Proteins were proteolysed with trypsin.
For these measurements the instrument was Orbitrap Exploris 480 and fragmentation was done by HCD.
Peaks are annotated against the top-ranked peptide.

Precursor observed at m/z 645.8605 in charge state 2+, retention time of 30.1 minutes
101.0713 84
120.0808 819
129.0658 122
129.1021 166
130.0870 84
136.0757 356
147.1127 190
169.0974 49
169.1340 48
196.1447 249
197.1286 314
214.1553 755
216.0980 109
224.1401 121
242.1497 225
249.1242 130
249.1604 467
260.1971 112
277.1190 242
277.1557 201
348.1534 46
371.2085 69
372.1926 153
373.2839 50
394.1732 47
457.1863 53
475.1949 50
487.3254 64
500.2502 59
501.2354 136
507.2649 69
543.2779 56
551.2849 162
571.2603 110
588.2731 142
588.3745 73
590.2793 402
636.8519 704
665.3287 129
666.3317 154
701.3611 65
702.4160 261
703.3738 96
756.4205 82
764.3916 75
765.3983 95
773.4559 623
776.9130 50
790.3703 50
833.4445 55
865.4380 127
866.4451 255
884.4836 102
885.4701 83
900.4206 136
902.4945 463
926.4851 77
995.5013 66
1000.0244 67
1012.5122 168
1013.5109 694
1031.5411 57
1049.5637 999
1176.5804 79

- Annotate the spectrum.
  147.1127: y1 +K, 260.1971: y2 +L, 373.2839: y3 +L, 487.3254: y4 +N, 588.3745: y5 +T, 702.4160: y6 +N, 773.4559: y7 +A, 902.4945: y8 +E, 1049.5637: y9 +F, 242.1497: b2 +QI, 129.1021: y1-H2O, 130.0870: y1-NH3, 756.4205: y7-NH3, 884.4836: y8-H2O, 885.4701: y8-NH3, 1031.5411: y9-H2O, 224.1401: b2-H2O, 371.2085: b3-H2O, 372.1926: b3-NH3, 500.2502: b4-H2O, 501.2354: b4-NH3, 900.4206: b8-H2O, 1013.5109: b9-H2O, 101.0713: a1, 214.1553: a2, 636.8519: prec-H2O++, 216.0980: internal NT, 249.1242: internal FE-CO, 277.1190: internal FE, 348.1534: internal FEA, 120.0808: F immonium

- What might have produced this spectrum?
  QIFEANTNLLK
Chance of being right: 99%
Probable co-eluting peptide: IYFTVNPSGYK/2 at m/z 644.83, with 277.1557: b2, 551.2849: y5, 665.3287: y6, 764.3916: y7, 865.4380: y8, 1012.5122: y9